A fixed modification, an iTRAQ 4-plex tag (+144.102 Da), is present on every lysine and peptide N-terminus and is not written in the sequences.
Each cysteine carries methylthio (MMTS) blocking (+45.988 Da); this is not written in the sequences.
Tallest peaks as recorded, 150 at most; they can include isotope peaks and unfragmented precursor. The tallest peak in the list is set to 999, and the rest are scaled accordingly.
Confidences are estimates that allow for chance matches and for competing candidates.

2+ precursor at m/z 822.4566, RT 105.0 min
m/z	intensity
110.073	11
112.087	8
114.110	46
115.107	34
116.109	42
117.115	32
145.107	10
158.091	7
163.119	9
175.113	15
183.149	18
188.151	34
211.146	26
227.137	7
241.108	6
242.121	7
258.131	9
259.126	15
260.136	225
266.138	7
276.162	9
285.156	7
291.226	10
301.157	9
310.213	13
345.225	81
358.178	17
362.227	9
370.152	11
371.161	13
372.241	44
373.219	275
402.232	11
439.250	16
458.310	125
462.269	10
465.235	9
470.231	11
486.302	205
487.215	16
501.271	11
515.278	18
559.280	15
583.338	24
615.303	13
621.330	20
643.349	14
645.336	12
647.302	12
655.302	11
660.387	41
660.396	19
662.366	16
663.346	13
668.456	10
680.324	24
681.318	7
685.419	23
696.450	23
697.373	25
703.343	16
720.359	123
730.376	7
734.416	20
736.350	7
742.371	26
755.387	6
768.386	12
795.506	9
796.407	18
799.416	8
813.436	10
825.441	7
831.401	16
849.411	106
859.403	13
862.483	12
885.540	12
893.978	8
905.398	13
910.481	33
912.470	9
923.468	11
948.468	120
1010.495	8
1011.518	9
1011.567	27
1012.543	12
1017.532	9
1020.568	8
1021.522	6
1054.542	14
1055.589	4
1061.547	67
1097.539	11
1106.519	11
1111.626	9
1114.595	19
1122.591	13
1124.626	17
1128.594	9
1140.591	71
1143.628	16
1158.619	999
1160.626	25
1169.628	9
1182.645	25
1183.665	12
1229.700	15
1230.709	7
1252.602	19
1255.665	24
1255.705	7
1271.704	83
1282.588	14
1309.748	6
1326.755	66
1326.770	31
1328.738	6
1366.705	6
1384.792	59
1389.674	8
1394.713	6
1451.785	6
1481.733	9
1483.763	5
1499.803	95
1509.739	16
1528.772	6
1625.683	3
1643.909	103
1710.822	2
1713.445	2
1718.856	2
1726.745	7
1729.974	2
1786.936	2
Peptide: DLLPLVEGSNVSTR
Confidence in the match: confident, 99%
Other candidates: n/a
Calculated mass: 1642.9012 Da
Mass error: -1.5 ppm
Bonds covered: 10 of 13
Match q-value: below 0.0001
Taxon: Acidithiobacillus ferrooxidans
Neutral mass: 1642.899 Da
Order taken from the database: S9-N10, V11-S12, T13-R14
Identified fragments: 112.087 [Imm-R-NH3] | 114.110 [tag reporter] | 115.107 [tag reporter] | 116.109 [tag reporter] | 117.115 [tag reporter] | 158.091 [y1-NH3+] | 183.149 [LP-CO internal] | 211.146 [LP internal] | 260.136 [b1+] | 276.162 [y2+] | 310.213 [PLV internal] | 345.225 [a2+] | 373.219 [b2+] | 458.310 [a3+] | 462.269 [y4+] | 486.302 [b3+] | 559.280 [y5-NH3+] | 645.336 [y6-H2O+] | 663.346 [y6+] | 696.450 [b5+] | 703.343 [y7-NH3+] | 720.359 [y7+] | 795.506 [b6+] | 831.401 [y8-H2O+] | 849.411 [y8+] | 948.468 [y9+] | 1061.547 [y10+] | 1140.591 [y11-H2O+] | 1158.619 [y11+] | 1182.645 [b10+] | 1271.704 [y12+] | 1384.792 [y13+] | 1451.785 [b13-H2O+] | 1643.909 [parent+]

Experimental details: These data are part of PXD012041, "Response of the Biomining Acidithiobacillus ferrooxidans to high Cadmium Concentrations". Source organism: Acidithiobacillus ferrooxidans ATCC 53993. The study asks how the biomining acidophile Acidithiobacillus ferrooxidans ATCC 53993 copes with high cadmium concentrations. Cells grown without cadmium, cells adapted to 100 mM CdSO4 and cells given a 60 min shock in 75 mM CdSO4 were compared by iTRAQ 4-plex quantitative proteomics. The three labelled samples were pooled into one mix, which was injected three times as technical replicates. Conditions of this sample: strain: ATCC 53993; material: cells; itraq mix: control (114), adapted to 100 mM CdSO4 (115), 60 min shock in 75 mM CdSO4 (116). The digesting enzyme was trypsin. Mass spectrometer used: TripleTOF 5600.